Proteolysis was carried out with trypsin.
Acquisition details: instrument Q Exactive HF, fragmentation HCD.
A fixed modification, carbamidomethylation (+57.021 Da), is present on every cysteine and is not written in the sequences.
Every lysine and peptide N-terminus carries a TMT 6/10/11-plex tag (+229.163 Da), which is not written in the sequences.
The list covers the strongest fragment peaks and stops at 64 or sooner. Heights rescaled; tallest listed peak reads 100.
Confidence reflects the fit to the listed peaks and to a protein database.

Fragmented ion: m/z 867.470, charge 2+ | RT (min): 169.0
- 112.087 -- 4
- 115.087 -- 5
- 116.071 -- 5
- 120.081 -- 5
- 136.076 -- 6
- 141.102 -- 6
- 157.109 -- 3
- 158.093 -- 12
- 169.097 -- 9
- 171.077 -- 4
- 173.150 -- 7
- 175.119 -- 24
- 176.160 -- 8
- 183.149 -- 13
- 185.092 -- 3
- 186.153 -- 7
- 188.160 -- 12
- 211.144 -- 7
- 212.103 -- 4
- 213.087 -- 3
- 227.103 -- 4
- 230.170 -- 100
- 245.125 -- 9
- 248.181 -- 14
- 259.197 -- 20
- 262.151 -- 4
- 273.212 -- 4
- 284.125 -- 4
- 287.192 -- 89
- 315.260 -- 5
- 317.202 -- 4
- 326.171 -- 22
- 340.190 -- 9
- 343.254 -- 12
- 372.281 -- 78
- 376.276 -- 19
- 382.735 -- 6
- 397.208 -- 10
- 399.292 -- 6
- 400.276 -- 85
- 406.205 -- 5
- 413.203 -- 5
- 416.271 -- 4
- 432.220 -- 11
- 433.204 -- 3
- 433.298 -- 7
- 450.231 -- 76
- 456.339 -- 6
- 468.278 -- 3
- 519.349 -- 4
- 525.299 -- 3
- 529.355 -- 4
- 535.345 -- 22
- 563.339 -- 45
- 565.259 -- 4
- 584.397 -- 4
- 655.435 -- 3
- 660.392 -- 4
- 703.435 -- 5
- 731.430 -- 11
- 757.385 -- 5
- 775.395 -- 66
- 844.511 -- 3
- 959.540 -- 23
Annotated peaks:
- imm. R-NH3, 112.09
- imm. Y, 136.08
- internal-PA-CO, 141.10
- y1-H2O, 157.11
- y1-NH3, 158.09
- internal-PA, 169.10
- y1, 175.12
- internal-PL-CO, 183.15
- internal-DP-CO, 185.09
- internal-PL, 211.14
- internal-DP, 213.09
- tag ion, 230.17
- y2-NH3, 245.13
- a1, 259.20
- y2, 262.15
- b1, 287.19
- internal-IDP, 326.17
- a2, 372.28
- internal-PAID, 397.21
- b2, 400.28
- internal-PLDS, 413.20
- y4-H2O, 432.22
- y4-NH3, 433.20
- y4, 450.23
- a3, 535.35
- b3, 563.34
- y5, 565.26
- b4, 660.39
- a5, 703.44
- b5, 731.43
- y7-H2O, 757.39
- y7, 775.40
- b6, 844.51
- b7, 959.54
Candidates, best first:
1. GIYPAIDPLDSTSR	99%
Molecular formula: C74[13C]4H125N18[15N]O25; Theoretical neutral mass: 1732.9199 Da; Bond coverage: 11 of 13; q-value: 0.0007; Neutral mass: 1732.925 Da